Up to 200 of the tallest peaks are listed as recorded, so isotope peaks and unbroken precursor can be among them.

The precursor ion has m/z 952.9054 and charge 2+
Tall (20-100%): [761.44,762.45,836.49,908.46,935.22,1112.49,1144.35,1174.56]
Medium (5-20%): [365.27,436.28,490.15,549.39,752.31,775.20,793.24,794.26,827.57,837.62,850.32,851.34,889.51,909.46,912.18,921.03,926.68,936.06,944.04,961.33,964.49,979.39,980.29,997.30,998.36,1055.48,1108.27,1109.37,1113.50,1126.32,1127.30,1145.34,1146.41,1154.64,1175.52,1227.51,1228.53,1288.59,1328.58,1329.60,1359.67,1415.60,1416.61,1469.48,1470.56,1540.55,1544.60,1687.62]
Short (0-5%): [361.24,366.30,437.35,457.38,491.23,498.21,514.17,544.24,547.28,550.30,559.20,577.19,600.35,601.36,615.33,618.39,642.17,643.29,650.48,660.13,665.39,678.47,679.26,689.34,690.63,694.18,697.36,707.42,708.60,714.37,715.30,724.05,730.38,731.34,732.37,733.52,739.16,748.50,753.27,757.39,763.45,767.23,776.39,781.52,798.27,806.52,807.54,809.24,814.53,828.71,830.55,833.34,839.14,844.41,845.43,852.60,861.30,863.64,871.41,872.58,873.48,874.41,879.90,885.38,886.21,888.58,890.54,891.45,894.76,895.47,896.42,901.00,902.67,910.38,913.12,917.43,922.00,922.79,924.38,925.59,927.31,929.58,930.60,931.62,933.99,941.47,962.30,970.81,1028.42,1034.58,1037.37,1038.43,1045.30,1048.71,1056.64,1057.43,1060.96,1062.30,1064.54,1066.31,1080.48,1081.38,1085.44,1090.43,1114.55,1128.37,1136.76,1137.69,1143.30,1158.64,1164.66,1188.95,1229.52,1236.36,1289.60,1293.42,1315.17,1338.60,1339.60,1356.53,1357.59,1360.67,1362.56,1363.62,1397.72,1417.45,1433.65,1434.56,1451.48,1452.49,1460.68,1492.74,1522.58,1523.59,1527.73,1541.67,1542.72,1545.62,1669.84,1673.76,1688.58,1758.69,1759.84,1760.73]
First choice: C(+57.02)AEESTDGFM(+15.99)PDLAFAK
Estimated confidence: 0.99
Modified residues: carbamidomethylation on C1 and oxidation on M10 | Precursor mass error: -0.3 ppm | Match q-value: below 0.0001 | Precursor neutral mass: 1903.796 Da | Order not shown by the fragments: C1-A2, P11-D12
Ions assigned: 365.27 is y3; 366.30 is y3 13C; 436.28 is y4; 437.35 is y4 13C; 490.15 is b4; 491.23 is b4 13C; 549.39 is y5; 550.30 is y5 13C; 577.19 is b5; 660.13 is b6-H2O; 761.44 is y7; 762.45 is y7 13C; 775.20 is b7-H2O; 776.39 is b7-H2O 13C; 793.24 is b7; 794.26 is b7 13C; 850.32 is b8; 891.45 is y8-NH3; 908.46 is y8; 909.46 is y8 13C; 944.04 is precursor-H2O++; 979.39 is b9-H2O; 980.29 is b9-H2O 13C; 997.30 is b9; 998.36 is b9 13C; 1038.43 is y9-NH3; 1055.48 is y9; 1056.64 is y9 13C; 1112.49 is y10; 1113.50 is y10 13C; 1126.32 is b10-H2O; 1127.30 is b10-H2O 13C; 1144.35 is b10; 1145.34 is b10 13C; 1227.51 is y11; 1228.53 is y11 13C; 1328.58 is y12; 1329.60 is y12 13C; 1356.53 is b12; 1357.59 is b12 13C; 1415.60 is y13; 1416.61 is y13 13C; 1451.48 is b13-H2O; 1469.48 is b13; 1470.56 is b13 13C; 1522.58 is b14-H2O; 1540.55 is b14; 1541.67 is b14 13C; 1544.60 is y14; 1545.62 is y14 13C; 1673.76 is y15; 1687.62 is b15; 1688.58 is b15 13C; 1758.69 is b16; 1759.84 is b16 13C

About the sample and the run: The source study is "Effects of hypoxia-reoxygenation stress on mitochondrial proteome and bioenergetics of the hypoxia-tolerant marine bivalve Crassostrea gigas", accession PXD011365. The sample derives from Magallana gigas. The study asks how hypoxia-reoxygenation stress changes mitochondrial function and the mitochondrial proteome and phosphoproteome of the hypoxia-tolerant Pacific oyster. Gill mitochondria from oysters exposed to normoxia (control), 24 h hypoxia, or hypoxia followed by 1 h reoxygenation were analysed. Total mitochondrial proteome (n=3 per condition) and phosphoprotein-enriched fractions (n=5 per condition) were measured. The sample: material: gill mitochondria; extract: phosphoprotein-enriched mitochondrial proteins. The proteins underwent trypsin digestion. Fragment ions were generated by CID. Fragments were measured at unit resolution, so match them within 0.5 m/z.